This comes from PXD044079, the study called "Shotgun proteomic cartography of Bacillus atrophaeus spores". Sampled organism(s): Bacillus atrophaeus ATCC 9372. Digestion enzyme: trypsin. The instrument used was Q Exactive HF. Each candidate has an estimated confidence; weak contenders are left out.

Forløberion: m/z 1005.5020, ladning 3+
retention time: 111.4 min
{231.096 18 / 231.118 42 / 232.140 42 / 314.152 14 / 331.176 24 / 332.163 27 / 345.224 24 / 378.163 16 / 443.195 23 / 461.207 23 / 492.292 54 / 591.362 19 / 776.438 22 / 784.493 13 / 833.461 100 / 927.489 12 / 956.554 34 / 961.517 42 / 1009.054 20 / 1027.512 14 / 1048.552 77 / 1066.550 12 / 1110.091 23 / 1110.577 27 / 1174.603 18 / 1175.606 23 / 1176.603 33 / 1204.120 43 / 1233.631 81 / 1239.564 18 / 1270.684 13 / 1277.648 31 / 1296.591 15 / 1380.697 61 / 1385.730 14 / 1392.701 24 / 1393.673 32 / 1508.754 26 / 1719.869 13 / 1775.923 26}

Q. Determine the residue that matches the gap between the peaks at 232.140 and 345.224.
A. The difference is 113.084, which corresponds to leucine or isoleucine (L/I), residue mass 113.084.

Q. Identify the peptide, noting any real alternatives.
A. {"MVTEFGMSDKLGPLQFGQSQGGQVFLGR": "firm"}

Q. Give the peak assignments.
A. int. TE = 231.096 | b2 = 231.118 | y2 = 232.140 | b3-H2O = 314.152 | b3 = 332.163 | y3 = 345.224 | int. TEF = 378.163 | b4-H2O = 443.195 | b4 = 461.207 | y4 = 492.292 | y5 = 591.362 | y7 = 776.438 | y8 = 833.461 | y9 = 961.517 | y19²⁺ = 1009.054 | y10 = 1048.552 | y20²⁺ = 1066.550 | y21²⁺ = 1110.091 | y22²⁺ = 1175.606 | y11 = 1176.603 | y23²⁺ = 1204.120 | y12 = 1233.631 | b11 = 1239.564 | y24²⁺ = 1277.648 | b12 = 1296.591 | y13 = 1380.697 | y26²⁺ = 1392.701 | b13 = 1393.673 | y14 = 1508.754 | y17 = 1775.923

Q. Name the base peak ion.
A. The peak at m/z 833.461 is assigned to y8, which represents the last 8 residues (GGQVFLGR), charge 1+.

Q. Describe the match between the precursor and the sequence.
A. Calculated m/z 1005.5003 implies an error of +1.7 ppm.

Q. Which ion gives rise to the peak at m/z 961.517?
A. Peak at m/z 961.517, assigned y9: the last 9 residues (QGGQVFLGR), charge 1+.

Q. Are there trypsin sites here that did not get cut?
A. 1, C-terminal to K10.